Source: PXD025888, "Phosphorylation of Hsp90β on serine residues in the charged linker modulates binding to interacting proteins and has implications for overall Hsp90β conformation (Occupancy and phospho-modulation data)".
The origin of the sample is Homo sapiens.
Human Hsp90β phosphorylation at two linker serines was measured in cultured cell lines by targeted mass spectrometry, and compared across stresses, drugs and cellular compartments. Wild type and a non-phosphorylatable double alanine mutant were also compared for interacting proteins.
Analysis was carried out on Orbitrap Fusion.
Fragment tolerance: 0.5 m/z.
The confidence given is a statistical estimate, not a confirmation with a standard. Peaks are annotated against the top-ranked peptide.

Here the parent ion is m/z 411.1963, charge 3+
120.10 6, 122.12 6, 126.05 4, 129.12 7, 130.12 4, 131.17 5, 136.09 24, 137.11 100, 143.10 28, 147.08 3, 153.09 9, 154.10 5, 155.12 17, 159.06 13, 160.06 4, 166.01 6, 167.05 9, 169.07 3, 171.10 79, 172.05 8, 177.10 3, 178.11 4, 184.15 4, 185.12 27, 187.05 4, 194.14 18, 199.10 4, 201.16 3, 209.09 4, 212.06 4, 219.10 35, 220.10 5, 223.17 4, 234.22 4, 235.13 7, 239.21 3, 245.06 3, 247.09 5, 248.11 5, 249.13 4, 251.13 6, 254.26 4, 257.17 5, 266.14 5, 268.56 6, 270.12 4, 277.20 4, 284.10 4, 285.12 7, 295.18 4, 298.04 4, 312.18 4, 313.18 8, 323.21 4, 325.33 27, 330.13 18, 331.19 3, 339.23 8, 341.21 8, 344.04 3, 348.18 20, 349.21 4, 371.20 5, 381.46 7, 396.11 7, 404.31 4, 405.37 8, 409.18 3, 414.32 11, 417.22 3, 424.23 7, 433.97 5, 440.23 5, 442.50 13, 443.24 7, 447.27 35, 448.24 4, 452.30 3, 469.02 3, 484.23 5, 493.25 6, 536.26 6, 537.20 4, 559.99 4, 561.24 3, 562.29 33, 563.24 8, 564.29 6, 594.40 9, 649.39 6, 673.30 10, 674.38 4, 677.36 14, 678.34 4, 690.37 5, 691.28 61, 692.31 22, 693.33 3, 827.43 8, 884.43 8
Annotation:
185.12 y(1) +R(+10.01)
348.18 y(2) +Y
447.27 y(3) +V
562.29 y(4) +D
691.28 y(5) +E
827.43 y(6) +K(+8.01)
414.32 y(6) 2+
247.09 b(2) +DM
167.05 y(1)-H2O
673.30 y(5)-H2O
219.10 a(2)
330.13 b(3)-H2O or y(2)-H2O
442.50 y(7) 2+ or b(8) 2+
884.43 y(7) or b(8)
136.09 immonium Y
448.24 y(3) 13C
563.24 y(4) 13C
674.38 y(5)-H2O 13C
692.31 y(5) 13C
Match: DMTGK(+8.01)EDVYR(+10.01)
Confidence in the match: 0.99
Modifications: a heavy SILAC label on K5 and a heavy SILAC label on R10; Precursor error: +0.1 ppm; Share of listed intensity explained: 35%; Backbone bonds with an ion: 7 of 9; Protein: Coatomer subunit gamma-2 (COPG2, Q9UBF2); Organism: Homo sapiens; Neutral mass: 1230.567 Da; Stretches of unproven order: D1-M2, T3-G4